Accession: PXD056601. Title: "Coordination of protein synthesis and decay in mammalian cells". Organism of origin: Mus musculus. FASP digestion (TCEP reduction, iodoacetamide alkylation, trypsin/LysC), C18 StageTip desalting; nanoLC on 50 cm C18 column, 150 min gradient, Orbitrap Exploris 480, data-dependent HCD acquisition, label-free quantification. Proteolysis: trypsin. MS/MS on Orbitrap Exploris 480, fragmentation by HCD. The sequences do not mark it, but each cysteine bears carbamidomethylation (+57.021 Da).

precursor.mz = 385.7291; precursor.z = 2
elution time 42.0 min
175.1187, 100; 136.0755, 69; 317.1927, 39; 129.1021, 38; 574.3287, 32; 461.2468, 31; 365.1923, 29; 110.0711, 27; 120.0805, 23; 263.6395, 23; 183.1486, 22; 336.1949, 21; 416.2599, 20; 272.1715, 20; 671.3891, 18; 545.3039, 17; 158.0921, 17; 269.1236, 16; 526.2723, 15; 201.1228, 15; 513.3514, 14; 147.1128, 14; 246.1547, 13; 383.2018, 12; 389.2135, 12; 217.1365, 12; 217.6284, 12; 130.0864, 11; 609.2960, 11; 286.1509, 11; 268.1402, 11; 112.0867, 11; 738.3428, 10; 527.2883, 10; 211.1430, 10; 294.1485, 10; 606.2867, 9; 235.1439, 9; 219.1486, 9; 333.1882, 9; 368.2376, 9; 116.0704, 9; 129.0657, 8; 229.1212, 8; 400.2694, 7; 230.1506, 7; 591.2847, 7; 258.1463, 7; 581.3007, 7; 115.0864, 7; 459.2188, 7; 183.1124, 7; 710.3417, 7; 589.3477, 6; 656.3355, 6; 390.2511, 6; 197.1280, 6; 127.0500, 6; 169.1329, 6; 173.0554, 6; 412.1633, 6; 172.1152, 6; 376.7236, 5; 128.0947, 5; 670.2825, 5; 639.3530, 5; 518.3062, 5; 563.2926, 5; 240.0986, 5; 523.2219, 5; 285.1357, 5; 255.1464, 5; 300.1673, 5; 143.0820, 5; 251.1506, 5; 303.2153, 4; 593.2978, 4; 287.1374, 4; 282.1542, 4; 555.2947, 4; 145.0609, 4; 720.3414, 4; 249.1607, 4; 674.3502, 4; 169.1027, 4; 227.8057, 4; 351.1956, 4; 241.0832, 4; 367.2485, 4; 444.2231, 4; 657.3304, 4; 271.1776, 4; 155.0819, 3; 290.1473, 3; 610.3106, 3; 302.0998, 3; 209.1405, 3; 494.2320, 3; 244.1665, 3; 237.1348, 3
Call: VPLQSAR, 0.98
Modified residues: none
Molecular formula: C33H59N11O10
Precursor error: -1.3 ppm
Share of listed intensity explained: 24%
Bond coverage: 6 of 6
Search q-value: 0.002
Protein: Prolyl 3-hydroxylase 1 (P3h1, Q3V1T4)
Protein positions: 533-539
Marked peaks: 112.0867 imm(R-NH3) | 158.0921 y1-NH3 | 169.1329 a2 | 175.1187 y1 | 197.1280 b2 | 246.1547 y2 | 333.1882 y3 | 336.1949 y6++ | 376.7236 precursor-H2O++ | 444.2231 y4-NH3 | 461.2468 y4 | 574.3287 y5 | 671.3891 y6
Further peaks fit a co-eluting peptide: ERPPEEVAAR (3+), giving 286.1509 b2 | 317.1927 y3 | 383.2018 b3 | 416.2599 y4 | 545.3039 y5 | 609.2960 b5 | 674.3502 y6 | 738.3428 b6